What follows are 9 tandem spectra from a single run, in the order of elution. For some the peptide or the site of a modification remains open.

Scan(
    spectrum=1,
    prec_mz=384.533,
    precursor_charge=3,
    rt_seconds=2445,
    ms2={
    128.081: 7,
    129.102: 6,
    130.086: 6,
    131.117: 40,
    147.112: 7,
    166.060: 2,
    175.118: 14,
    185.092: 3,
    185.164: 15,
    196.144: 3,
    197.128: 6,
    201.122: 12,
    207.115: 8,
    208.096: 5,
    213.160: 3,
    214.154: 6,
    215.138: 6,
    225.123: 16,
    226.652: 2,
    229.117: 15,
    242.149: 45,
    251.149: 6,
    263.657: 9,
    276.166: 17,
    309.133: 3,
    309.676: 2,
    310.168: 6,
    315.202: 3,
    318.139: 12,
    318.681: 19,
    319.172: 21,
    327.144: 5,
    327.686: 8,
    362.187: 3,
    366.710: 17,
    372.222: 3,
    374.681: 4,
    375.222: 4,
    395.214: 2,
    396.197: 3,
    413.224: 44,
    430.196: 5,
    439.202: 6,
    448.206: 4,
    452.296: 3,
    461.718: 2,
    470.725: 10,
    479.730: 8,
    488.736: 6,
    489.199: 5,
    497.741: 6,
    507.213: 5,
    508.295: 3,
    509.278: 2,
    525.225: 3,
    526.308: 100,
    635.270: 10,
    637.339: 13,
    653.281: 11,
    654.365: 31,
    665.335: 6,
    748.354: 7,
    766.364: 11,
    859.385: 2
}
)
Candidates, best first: unidentified

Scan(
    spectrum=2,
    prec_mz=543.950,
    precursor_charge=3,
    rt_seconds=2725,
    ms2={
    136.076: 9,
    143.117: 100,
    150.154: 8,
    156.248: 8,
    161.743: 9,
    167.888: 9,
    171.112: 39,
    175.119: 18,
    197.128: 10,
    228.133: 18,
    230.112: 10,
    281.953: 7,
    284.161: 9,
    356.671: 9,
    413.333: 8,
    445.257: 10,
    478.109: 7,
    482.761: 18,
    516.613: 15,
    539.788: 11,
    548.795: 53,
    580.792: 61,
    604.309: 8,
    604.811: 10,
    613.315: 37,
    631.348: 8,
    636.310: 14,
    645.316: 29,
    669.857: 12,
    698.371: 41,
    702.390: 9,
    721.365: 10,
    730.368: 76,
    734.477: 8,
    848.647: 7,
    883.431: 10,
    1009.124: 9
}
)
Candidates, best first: {"GLGIEPVM(ox)VTGDNRR": "90%"}
Calculated monoisotopic mass: 1628.8304 Da; Order taken from the database: G1-L2, P6-D12, N13-R14
What each peak is: 143.12 a2, 171.11 b2, 175.12 y1, 197.13 PV internal, 228.13 b3, 445.26 y3, 548.80 y10-CH4SO²⁺, 580.79 y10²⁺, 613.32 y11-CH4SO²⁺, 636.31 y11-H2O²⁺, 645.32 y11²⁺, 698.37 y13-CH4SO²⁺, 721.37 y13-H2O²⁺, 730.37 y13²⁺

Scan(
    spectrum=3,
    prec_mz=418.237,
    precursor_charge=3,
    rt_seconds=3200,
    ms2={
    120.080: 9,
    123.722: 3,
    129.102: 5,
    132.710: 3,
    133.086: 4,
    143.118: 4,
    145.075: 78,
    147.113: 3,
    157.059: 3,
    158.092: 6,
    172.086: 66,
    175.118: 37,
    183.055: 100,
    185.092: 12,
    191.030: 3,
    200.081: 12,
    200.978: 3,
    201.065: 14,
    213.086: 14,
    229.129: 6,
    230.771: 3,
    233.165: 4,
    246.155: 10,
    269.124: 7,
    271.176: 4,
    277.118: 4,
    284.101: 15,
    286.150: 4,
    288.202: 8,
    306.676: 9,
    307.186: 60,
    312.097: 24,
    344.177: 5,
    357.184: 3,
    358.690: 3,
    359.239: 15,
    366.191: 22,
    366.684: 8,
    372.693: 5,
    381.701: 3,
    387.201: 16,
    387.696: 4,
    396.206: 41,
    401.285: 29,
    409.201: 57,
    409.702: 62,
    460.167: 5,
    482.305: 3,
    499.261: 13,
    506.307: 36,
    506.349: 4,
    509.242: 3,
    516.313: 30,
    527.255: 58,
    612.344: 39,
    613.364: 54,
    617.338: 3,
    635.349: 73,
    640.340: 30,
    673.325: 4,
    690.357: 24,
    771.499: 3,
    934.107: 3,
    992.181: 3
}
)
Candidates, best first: {"ERPSGIPDILR": "99%"}
Calculated monoisotopic mass: 1251.6935 Da; Order taken from the database: E1-R2, P3-G5
What each peak is: 158.09 y1-NH3, 175.12 y1, 269.12 b2-NH3, 271.18 y2-NH3, 286.15 b2, 288.20 y2, 307.19 y5²⁺, 401.29 y3, 499.26 a5, 509.24 b5-H2O, 516.31 y4, 527.26 b5, 612.34 a6, 613.36 y5, 640.34 b6

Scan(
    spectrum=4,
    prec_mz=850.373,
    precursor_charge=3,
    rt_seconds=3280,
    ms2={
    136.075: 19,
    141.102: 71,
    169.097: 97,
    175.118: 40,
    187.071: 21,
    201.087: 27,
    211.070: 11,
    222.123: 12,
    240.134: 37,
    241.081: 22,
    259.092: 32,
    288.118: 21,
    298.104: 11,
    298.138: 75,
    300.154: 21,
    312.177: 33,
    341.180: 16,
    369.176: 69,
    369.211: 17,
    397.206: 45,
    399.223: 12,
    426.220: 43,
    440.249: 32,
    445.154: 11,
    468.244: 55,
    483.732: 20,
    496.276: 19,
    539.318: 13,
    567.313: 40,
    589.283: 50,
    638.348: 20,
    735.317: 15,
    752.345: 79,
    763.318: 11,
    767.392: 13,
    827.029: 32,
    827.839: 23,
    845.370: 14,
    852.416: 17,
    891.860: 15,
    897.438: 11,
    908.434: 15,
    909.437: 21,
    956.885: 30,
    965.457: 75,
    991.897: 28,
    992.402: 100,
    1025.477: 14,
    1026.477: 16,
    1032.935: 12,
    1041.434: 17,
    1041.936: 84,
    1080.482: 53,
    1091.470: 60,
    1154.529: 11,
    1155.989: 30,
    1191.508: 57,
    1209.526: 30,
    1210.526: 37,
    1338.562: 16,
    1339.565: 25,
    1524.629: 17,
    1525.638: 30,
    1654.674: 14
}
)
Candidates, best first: {"APAEVVAEEEGEEEDGGVYYNHR": "98%"}
Calculated monoisotopic mass: 2548.0990 Da; Order taken from the database: A1-P2, G11-E12, G17-V18
What each peak is: 136.08 imm(Y), 141.10 a2, 169.10 b2, 175.12 y1, 187.07 EG internal, 201.09 AE internal, 222.12 b3-H2O, 240.13 b3, 241.08 EE-H2O internal, 259.09 EE internal, 298.14 PAE internal, 300.15 AEV internal, 312.18 y2, 341.18 a4, 369.18 b4, 397.21 PAEV internal, 399.22 AEVV internal, 426.22 y3, 440.25 a5, 445.15 EEEG internal, 468.24 b5, 496.28 PAEVV internal, 539.32 a6, 567.31 b6, 589.28 y4, 638.35 b7, 735.32 y5-NH3, 752.35 y5, 767.39 b8, 891.86 y15²⁺, 908.43 y7, 965.46 y8, 991.90 y17²⁺, 1025.48 b10, 1026.48 b10 iso1, 1041.43 y18²⁺, 1080.48 y9, 1191.51 y10-H2O, 1209.53 y10, 1210.53 y10 iso1, 1338.56 y11, 1339.57 y11 iso1, 1524.63 y13, 1525.64 y13 iso1

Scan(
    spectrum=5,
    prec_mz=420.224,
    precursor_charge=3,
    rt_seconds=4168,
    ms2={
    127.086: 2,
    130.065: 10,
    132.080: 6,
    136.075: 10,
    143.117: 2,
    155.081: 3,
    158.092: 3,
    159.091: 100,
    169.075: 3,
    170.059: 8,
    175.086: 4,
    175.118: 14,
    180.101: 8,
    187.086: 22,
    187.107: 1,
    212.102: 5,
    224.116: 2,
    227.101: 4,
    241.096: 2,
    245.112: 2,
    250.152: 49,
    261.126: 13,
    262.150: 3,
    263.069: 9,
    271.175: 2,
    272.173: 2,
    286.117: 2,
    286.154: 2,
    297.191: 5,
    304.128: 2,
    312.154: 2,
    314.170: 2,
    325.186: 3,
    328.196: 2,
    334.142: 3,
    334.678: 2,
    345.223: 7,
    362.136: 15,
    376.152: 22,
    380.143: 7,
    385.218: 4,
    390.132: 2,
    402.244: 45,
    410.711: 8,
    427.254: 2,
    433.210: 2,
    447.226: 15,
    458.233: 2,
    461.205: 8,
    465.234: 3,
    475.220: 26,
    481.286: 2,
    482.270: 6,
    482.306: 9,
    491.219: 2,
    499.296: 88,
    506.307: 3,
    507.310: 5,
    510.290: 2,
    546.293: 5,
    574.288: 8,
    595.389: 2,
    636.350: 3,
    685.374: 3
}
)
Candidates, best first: {"IM(ox)DVVWPGGIR": "99%"}
Calculated monoisotopic mass: 1257.6540 Da; Order taken from the database: I1-M2, G9-I10
What each peak is: 127.09 PG-CO internal, 155.08 PG internal, 158.09 y1-NH3, 159.09 imm(W), 175.12 y1, 212.10 PGG internal, 250.15 y5²⁺, 261.13 b2, 263.07 M(ox)D internal, 271.18 y2-NH3, 286.15 VW internal, 312.15 b3-CH4SO, 314.17 DVV internal, 325.19 PGGI internal, 328.20 y3-NH3, 334.68 y6-NH3²⁺, 345.22 y3, 362.14 M(ox)DV internal, 376.15 b3, 385.22 y4-NH3, 402.24 y4, 447.23 a4, 461.21 M(ox)DVV internal, 475.22 b4, 482.27 y5-NH3, 499.30 y5, 510.29 b5-CH4SO, 546.29 a5, 574.29 b5, 685.37 y6

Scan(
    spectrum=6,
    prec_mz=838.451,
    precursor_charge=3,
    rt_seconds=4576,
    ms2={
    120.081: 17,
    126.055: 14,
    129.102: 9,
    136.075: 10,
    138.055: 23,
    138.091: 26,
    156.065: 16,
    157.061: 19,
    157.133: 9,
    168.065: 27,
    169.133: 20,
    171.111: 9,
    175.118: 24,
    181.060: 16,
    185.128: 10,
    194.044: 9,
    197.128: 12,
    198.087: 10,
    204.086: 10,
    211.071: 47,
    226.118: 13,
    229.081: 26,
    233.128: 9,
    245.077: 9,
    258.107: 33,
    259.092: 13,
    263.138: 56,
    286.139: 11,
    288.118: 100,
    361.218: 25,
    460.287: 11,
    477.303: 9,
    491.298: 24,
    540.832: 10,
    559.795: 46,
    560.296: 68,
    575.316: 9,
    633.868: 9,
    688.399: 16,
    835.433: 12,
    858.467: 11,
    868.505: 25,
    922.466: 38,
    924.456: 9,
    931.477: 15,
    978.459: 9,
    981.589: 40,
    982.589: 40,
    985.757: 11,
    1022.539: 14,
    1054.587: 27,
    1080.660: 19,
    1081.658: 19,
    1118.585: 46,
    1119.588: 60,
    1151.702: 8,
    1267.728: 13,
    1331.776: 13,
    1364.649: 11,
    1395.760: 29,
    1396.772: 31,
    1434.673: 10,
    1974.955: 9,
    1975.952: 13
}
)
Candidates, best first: {"ALVM(ox)RPALIVADEPVSM(ox)LDVSVR": "99%"}
Calculated monoisotopic mass: 2512.3393 Da; Order taken from the database: A1-L2, V3-L8, P14-V15, S21-V22
What each peak is: 157.13 a2, 175.12 y1, 185.13 b2, 286.14 VAD internal, 361.22 y3, 460.29 y4, 491.30 b9²⁺, 540.83 b10²⁺, 559.80 y10²⁺, 575.32 y5, 633.87 b12²⁺, 688.40 y6, 835.43 y7, 858.47 y8-CH4SO, 868.51 b8, 922.47 y8, 981.59 b9, 982.59 b9 iso1, 1054.59 y10-CH4SO, 1080.66 b10, 1081.66 b10 iso1, 1118.59 y10, 1119.59 y10 iso1, 1151.70 b11, 1395.76 b13, 1396.77 b13 iso1

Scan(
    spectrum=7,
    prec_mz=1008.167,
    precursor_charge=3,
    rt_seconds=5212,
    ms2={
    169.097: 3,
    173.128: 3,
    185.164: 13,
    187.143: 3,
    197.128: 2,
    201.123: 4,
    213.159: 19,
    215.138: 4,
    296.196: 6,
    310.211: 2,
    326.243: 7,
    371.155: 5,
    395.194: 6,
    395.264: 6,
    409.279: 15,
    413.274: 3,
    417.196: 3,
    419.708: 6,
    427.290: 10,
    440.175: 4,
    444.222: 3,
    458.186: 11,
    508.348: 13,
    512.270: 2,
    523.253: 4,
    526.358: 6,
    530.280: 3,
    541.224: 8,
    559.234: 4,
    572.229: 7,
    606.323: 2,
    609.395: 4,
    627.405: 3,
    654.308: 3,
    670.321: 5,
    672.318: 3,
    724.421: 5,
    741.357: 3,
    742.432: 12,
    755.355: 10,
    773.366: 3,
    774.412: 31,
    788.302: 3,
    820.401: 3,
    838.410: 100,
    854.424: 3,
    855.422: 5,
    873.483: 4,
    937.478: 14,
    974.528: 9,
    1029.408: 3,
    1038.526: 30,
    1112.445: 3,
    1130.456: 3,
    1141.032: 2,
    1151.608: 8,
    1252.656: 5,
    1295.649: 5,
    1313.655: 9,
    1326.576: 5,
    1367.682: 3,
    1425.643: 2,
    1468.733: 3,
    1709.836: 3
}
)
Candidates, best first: {"VILTVTDPSADSNPGSTDTITVPAFQM(ox)TK": "99%"}
Calculated monoisotopic mass: 3021.4852 Da; Order taken from the database: V1-I2, P8-N13, P14-S16, M27-K29
What each peak is: 169.10 PA internal, 173.13 TV-CO internal, 185.16 a2, 187.14 LT-CO internal, 197.13 VP internal, 201.12 TV internal, 213.16 b2, 215.14 LT internal, 326.24 b3, 371.16 DPSA internal, 395.19 y3, 409.28 b4-H2O, 417.20 TVTD internal, 419.71 y7²⁺, 427.29 b4, 444.22 PAFQ internal, 458.19 PSADS internal, 508.35 b5-H2O, 523.25 y4, 526.36 b5, 559.23 PGSTDT internal, 572.23 PSADSN internal, 606.32 y5-CH4SO, 609.40 b6-H2O, 627.41 b6, 670.32 y5, 724.42 b7-H2O, 741.36 y6, 742.43 b7, 774.41 y7-CH4SO, 820.40 y7-H2O, 838.41 y7, 855.42 y16²⁺, 873.48 y8-CH4SO, 937.48 y8, 974.53 y9-CH4SO, 1038.53 y9, 1141.03 y22²⁺, 1151.61 y10, 1252.66 y11, 1295.65 b13-H2O, 1313.66 b13, 1367.68 y12, 1468.73 y13, 1709.84 y16

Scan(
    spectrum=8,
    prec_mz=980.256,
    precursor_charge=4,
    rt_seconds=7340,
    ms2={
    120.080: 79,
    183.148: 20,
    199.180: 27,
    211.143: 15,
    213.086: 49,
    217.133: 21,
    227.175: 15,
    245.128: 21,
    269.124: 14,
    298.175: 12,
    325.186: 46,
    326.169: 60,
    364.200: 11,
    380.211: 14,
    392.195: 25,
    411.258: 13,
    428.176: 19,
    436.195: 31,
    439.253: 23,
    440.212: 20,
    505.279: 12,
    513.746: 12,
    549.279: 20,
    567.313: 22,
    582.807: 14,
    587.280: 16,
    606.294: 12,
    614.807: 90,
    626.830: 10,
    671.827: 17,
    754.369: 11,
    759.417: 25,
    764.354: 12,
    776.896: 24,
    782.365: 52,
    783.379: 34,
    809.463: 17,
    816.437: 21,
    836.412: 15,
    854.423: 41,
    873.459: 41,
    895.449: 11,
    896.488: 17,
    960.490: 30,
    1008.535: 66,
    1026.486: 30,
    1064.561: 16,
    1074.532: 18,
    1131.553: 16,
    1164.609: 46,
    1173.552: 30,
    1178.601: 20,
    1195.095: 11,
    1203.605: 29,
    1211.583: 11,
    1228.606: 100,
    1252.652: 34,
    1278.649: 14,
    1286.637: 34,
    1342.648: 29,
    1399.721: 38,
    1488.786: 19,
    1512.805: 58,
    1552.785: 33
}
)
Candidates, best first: {"LIPSQDSGPLPFFIPDIIQTDAPINPGNSGGPLLNM(ox)R": "99%"}
Calculated monoisotopic mass: 3917.0033 Da; Order taken from the database: P3-S4, Q5-P9, P11-F12, P15-A22, P23-I24, P32-L33, N35-R37
What each peak is: 120.08 imm(F), 183.15 IP-CO internal, 199.18 a2, 211.14 IP internal, 213.09 PD internal, 217.13 PF-CO internal, 227.18 b2, 245.13 PF internal, 269.12 NPG internal, 298.18 IPS internal, 325.19 PIN internal, 326.17 IPD internal, 380.21 y6²⁺, 392.20 PFF internal, 411.26 b4, 428.18 PSQD internal, 436.20 y3, 439.25 IPDI internal, 505.28 LPFF internal, 549.28 y4, 567.31 PDIIQ internal, 582.81 y12-CH4SO²⁺, 606.29 y12-NH3²⁺, 614.81 y12²⁺, 671.83 y13²⁺, 759.42 y6, 776.90 y15²⁺, 809.46 y8-CH4SO, 816.44 y7, 873.46 y8, 895.45 b9, 896.49 y9-CH4SO, 960.49 y9, 1008.54 b10, 1074.53 y10, 1131.55 y11, 1164.61 y12-CH4SO, 1195.10 y23-NH3²⁺, 1203.61 y23²⁺, 1211.58 y12-NH3, 1228.61 y12, 1252.65 b12, 1278.65 y13-CH4SO, 1342.65 y13, 1399.72 b13, 1488.79 y15-CH4SO, 1512.81 b14, 1552.79 y15

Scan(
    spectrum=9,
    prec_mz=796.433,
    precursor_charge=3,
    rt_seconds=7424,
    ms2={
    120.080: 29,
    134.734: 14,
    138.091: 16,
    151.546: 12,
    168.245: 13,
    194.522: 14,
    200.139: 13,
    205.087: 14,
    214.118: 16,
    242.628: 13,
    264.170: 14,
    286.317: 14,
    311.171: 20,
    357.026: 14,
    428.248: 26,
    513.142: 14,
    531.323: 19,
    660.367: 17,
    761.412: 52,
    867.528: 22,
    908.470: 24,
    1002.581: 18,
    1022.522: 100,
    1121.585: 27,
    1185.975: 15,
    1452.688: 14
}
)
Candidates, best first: {"ISQVLVNLVDNAVNFTESGVIR": "90%"}
Calculated monoisotopic mass: 2386.2856 Da; Order taken from the database: I1-V4, L5-L8, V9-A12, N14-F15, S18-R22
What each peak is: 120.08 imm(F), 214.12 VN internal, 311.17 b3-H2O, 428.25 b4, 531.32 y5, 660.37 y6, 761.41 y7, 867.53 b8, 1022.52 y9, 1121.59 y10

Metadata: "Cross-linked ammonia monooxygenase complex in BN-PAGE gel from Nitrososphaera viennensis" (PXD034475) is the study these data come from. Taxon: Nitrososphaera viennensis EN76. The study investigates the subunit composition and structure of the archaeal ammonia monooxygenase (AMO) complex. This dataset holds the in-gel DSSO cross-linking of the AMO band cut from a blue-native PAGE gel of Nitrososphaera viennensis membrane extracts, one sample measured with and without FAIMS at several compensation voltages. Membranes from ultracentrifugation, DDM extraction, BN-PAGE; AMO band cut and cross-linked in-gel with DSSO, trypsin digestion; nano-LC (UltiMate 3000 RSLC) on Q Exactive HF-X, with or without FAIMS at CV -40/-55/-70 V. Experimental condition: strain: EN76; material: membrane protein complex (ammonia monooxygenase band); treatment: DSSO cross-linking; medium: freshwater medium with ammonium chloride and pyruvate, continuous culture; extract: DDM membrane extract, BN-PAGE band 7. enzyme=trypsin. Dissociation method: HCD.